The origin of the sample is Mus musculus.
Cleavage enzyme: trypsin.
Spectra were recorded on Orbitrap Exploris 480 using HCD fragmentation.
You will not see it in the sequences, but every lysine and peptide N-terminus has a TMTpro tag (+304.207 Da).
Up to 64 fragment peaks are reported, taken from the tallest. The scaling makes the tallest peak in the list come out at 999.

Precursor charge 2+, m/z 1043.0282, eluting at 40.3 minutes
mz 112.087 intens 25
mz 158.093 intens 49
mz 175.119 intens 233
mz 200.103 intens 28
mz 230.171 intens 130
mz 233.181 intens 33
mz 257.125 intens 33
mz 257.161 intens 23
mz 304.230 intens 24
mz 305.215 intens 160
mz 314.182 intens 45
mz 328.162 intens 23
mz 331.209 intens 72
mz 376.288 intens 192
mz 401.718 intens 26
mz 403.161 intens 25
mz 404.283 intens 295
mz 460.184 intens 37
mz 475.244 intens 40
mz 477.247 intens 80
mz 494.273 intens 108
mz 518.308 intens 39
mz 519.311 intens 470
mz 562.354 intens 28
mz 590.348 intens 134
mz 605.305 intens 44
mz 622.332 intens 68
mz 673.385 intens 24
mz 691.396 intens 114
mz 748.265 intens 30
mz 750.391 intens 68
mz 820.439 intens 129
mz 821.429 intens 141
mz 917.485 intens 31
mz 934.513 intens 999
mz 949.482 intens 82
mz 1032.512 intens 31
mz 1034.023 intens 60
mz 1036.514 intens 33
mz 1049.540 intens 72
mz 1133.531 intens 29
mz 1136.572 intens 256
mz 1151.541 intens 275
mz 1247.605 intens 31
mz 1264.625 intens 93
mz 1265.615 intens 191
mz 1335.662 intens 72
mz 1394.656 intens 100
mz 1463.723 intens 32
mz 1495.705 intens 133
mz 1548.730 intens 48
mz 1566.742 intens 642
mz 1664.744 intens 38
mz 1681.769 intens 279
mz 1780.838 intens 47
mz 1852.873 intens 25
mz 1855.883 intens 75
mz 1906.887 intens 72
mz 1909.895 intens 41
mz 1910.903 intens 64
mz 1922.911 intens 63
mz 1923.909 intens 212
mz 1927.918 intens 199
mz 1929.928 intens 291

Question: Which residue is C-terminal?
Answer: Arginine, symbol R.

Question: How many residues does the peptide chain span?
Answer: It has 16 residues.

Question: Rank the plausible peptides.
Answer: VDATEESDLAQQYGVR
Confidence: 99%

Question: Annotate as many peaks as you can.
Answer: 112.09 = R-NH3 immonium | 158.09 = y1-NH3 | 175.12 = y1 | 200.10 = internal AQ | 257.13 = internal QQ | 257.16 = y2-NH3 | 305.22 = whole tag | 314.18 = y3-NH3 | 328.16 = internal AQQ | 331.21 = y3 | 376.29 = a1 | 404.28 = b1 | 477.25 = y4-NH3 | 494.27 = y4 | 519.31 = b2 | 562.35 = a3 | 590.35 = b3 | 605.31 = y5-NH3 | 622.33 = y5 | 673.39 = b4-H2O | 691.40 = b4 | 750.39 = y6 | 820.44 = b5 | 821.43 = y7 | 917.49 = y8-NH3 | 934.51 = y8 | 949.48 = b6 | 1032.51 = y9-NH3 | 1034.02 = p-H2O++ | 1036.51 = b7 | 1049.54 = y9 | 1133.53 = b8-H2O | 1136.57 = y10 | 1151.54 = b8 | 1247.61 = y11-H2O | 1264.63 = b9 | 1265.62 = y11 | 1335.66 = b10 | 1394.66 = y12 | 1463.72 = b11 | 1495.71 = y13 | 1548.73 = y14-H2O | 1566.74 = y14 | 1664.74 = y15-NH3 | 1681.77 = y15

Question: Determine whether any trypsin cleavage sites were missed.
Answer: No missed sites.